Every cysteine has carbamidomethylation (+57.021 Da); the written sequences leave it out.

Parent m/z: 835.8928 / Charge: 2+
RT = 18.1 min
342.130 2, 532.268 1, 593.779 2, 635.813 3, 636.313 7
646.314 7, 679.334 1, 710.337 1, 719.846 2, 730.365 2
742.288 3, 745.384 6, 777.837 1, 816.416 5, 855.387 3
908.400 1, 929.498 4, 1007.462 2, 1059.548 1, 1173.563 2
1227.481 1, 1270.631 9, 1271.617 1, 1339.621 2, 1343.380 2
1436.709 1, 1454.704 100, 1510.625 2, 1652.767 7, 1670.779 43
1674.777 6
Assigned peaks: y4 532.268; y5 +N 646.314; y6 +V 745.384; y7 +A 816.416; y8 +L 929.498; y10 +DE 1173.563; y11 +P 1270.631; y11^2 635.813; y12^2 +S 679.334; y13 +P 1454.704; b7 742.288; b8 +L 855.387; y13-H2O 1436.709; b9-H2O 908.400; b10-H2O 1007.462; precursor 1670.779; internal PDE 342.130
Peptide candidates:
  SEPSPDELAVNDELR (99%)
Error: -5.1 ppm
Cleavages seen: 9 of 14
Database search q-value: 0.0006
Measured neutral mass: 1669.771 Da
Cleavage: one end was not made by the enzyme
Residues the ladder does not order: S1-E2, D6-E7, D12-R15

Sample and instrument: The sample was digested using trypsin. The spectra were recorded on timsTOF Pro.